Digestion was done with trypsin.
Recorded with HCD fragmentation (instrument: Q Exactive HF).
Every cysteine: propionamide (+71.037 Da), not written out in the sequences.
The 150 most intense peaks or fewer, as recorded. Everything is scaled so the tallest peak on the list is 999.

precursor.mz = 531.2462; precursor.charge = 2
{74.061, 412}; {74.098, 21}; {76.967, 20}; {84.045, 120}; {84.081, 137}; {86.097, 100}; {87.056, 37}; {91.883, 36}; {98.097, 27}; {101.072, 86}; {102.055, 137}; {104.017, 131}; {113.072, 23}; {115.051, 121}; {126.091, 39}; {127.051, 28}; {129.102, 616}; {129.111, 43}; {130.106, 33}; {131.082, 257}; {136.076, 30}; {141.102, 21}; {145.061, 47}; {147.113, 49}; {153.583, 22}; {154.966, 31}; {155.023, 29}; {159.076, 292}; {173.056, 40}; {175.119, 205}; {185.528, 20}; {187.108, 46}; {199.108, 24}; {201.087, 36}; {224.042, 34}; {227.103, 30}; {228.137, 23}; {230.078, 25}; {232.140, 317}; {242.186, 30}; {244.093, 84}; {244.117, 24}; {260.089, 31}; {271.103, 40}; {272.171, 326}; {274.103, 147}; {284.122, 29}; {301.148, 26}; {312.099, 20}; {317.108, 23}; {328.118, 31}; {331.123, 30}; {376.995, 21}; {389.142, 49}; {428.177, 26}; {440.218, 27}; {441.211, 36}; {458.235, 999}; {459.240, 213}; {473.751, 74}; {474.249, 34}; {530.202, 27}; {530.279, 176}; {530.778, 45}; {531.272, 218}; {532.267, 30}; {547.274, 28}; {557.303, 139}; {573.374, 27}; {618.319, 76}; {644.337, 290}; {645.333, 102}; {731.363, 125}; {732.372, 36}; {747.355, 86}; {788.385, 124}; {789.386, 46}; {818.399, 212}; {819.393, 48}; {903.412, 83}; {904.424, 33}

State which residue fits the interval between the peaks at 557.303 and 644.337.
The distance between the peaks is 87.034, which fits the residue mass of serine (S), 87.032.

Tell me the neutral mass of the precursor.
Multiplying (m/z − 1.00728) by 2 gives a neutral mass of 1060.478 Da.

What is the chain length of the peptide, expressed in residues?
Number of residues: 11.

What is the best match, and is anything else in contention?
1) TGN[Deamidated]GSSVPEGR, 99%

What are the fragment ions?
y4 at 458.24, a1 at 74.06, y2 at 232.14, b2 at 159.08, y6 at 644.34, a2 at 131.08, y4 isotope at 459.24, y1 at 175.12, b3 at 274.10, y5 at 557.30, imm(E) at 102.06, y7 at 731.36, y8 at 788.39, imm(E-H2O) at 84.05, y9 at 903.41, internal GS at 145.06, y8 isotope at 789.39, internal SV at 187.11, internal GN[Deamidated] at 173.06, y7 isotope at 732.37, y4-NH3 at 441.21, internal N[Deamidated]GS at 260.09, b4 at 331.12, internal PE at 227.10, internal PEG at 284.12, internal GS-H2O at 127.05, y4-H2O at 440.22, internal GN[Deamidated]G at 230.08, internal PE-CO at 199.11, internal GN[Deamidated]GS at 317.11

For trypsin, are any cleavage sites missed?
None.

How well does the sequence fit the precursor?
Error in ppm: -0.6 (calculated m/z 531.2465).

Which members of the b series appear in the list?
b2, b3 and b4.

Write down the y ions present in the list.
y1, y2, y4, y5, y6, y7, y8 and y9.